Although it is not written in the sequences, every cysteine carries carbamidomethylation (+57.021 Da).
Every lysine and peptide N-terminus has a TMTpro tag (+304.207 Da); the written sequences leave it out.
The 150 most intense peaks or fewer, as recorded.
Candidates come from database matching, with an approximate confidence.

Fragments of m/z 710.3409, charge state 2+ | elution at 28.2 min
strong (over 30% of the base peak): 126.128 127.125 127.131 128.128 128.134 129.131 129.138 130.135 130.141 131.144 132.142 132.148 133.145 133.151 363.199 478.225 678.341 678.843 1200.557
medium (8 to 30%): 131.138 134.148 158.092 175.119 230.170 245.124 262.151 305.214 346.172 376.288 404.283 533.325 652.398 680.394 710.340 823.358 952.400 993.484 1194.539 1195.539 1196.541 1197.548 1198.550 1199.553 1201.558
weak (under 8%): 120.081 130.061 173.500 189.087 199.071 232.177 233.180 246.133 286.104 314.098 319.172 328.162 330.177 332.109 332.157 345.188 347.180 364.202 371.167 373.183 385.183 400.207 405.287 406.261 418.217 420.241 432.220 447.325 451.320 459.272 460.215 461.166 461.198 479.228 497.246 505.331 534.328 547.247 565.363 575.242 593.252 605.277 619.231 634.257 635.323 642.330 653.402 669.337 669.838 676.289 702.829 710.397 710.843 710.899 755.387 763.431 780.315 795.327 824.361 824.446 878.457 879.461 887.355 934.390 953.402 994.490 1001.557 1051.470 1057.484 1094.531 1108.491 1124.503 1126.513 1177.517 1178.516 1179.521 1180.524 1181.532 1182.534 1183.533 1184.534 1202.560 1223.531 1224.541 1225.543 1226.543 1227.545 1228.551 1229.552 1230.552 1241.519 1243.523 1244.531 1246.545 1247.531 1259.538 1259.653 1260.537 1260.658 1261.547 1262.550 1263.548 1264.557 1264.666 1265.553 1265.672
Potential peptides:
#1 VEFM(+15.99)DDTSR, confident
Modifications: oxidation on M4 | Chemical formula: C53[13C]7H95N13[15N]2O22S | Monoisotopic mass: 1418.6672 Da | Mass error: +0.0 ppm | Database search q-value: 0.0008 | Neutral mass: 1418.667 Da
Fragment assignments: Imm-F = 120.081 | reporter ion = 126.128 | reporter ion = 127.125 | reporter ion = 127.131 | reporter ion = 128.128 | reporter ion = 128.134 | reporter ion = 129.131 | reporter ion = 129.138 | reporter ion = 130.135 | reporter ion = 130.141 | reporter ion = 131.138 | reporter ion = 131.144 | reporter ion = 132.142 | reporter ion = 132.148 | reporter ion = 133.145 | reporter ion = 133.151 | reporter ion = 134.148 | y1-17 = 158.092 | y1 = 175.119 | y2-17 = 245.124 | y2 = 262.151 | whole tag = 305.214 | int DDT-18 = 314.098 | int DDT = 332.109 | y3-18 = 345.188 | y3-17 = 346.172 | y3 = 363.199 | y3 M+1 = 364.202 | a1 = 376.288 | b1 = 404.283 | b1 M+1 = 405.287 | y4-18 = 460.215 | y4-17 = 461.198 | y4 = 478.225 | y4 M+1 = 479.228 | a2 = 505.331 | b2 = 533.325 | b2 M+1 = 534.328 | y5-18 = 575.242 | y5 = 593.252 | a3 = 652.398 | a3 M+1 = 653.402 | y6-64 = 676.289 | prec-64^2 = 678.341 | prec-64^2 M+1 = 678.843 | b3 = 680.394 | prec^2 = 710.340 | prec^2 M+1 = 710.843 | b4-64 = 763.431 | y7-64 = 823.358 | y7-64 M+1 = 824.361 | b5-64 = 878.457 | b5-64 M+1 = 879.461 | y7 = 887.355 | y8-64 = 952.400 | y8-64 M+1 = 953.402 | b6-64 = 993.484 | b6-64 M+1 = 994.490 | b6 = 1057.484 | b7-64 = 1094.531 | b8-18 = 1227.545 | b8-18 M+1 = 1228.551 | b8-18 M+2 = 1229.552 | b8-18 M+3 = 1230.552

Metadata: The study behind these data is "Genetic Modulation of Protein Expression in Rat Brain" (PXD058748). Derived from Rattus norvegicus. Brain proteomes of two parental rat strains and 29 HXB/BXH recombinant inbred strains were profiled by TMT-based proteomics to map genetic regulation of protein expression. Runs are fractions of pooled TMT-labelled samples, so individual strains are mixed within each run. Digestion was done with trypsin. The fragmentation method was HCD, and the measurements were made on Orbitrap Fusion.